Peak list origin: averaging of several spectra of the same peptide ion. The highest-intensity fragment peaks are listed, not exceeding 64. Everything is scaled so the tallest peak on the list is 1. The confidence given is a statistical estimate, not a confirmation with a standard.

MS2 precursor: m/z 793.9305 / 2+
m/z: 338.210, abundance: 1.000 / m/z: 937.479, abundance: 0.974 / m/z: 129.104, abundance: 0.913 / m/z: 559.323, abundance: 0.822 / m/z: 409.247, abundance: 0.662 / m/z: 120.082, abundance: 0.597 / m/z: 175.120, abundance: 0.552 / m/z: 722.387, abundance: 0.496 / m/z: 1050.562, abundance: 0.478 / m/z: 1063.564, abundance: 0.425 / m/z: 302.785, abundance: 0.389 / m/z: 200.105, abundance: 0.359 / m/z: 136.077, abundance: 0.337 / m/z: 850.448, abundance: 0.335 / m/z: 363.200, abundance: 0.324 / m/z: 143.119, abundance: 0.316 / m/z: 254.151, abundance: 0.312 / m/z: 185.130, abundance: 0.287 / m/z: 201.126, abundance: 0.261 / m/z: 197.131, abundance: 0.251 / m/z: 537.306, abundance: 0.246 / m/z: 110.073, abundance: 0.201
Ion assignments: 175.12 y1; 363.20 y3; 559.32 y5; 722.39 y6; 850.45 y7; 937.48 y8; 1050.56 y9; 338.21 b3; 409.25 b4; 537.31 b5; 197.13 a2; 185.13 int. LA; 200.11 int. AQ; 201.13 int. LS; 136.08 immonium Y
Candidate sequences:
* E(pyro)ILAQLSQYPVSTR (99%)
Mods: cyclisation to pyroglutamate on E1; Share of listed intensity explained: 70%; Bond coverage: 9 of 13; Order not fixed by the main ion series: E1-L3, P10-V11, S12-T13

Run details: Species sampled: Escherichia coli. These are HCD spectra.